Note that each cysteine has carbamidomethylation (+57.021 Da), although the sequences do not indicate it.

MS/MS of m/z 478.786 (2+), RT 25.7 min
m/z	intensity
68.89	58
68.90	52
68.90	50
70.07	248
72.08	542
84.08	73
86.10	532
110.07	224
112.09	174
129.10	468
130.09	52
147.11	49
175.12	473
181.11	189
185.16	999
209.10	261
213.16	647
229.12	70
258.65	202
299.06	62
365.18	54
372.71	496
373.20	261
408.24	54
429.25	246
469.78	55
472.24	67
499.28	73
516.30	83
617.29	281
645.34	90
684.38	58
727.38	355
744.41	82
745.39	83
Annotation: 175.12 y1; 516.30 y4; 258.65 y4++; 645.34 y5; 744.41 y6; 372.71 y6++; 429.25 y7++; 213.16 b2; 499.28 y4-NH3; 727.38 y6-NH3; 185.16 a2; 469.78 precursor-H2O++; 229.12 int(VE); 72.08 Imm-V; 86.10 Imm-L/I; 112.09 Imm-R-NH3
Call: VIVEQGRR
Assignment confidence: 0.98
Close rivals: none in contention
Formula: C40H73N15O12
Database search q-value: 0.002
Protein match: DNA-directed RNA polymerase subunit beta (rpoB, Q51561)
Location: 266-273
Order not shown by the fragments: Q5-R7

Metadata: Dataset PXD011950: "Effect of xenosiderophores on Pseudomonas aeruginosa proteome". This sample is of Pseudomonas aeruginosa PAO1 origin. Conditions of this sample: strain: PAO1; material: cell lysate; medium: iron-starvation medium. Digest: trypsin. Spectra were acquired on Q Exactive.